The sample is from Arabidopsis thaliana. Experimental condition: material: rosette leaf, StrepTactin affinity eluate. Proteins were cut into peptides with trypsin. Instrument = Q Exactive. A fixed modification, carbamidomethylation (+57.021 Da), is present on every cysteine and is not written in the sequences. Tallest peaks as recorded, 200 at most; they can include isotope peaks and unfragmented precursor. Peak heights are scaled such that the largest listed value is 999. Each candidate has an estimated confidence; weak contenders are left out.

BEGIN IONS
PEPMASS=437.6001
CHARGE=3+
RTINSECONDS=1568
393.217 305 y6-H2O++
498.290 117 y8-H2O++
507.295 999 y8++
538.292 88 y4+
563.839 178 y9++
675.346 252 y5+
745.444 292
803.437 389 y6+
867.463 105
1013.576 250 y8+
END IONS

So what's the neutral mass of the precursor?
From (m/z − 1.00728) × 3 we get 1309.778 Da.

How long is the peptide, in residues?
11 amino acid residues.

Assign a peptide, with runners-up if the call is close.
  LALPIKHYLDK, 99%

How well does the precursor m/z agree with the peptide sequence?
From the calculated m/z, 437.5992, an error of +2.0 ppm follows.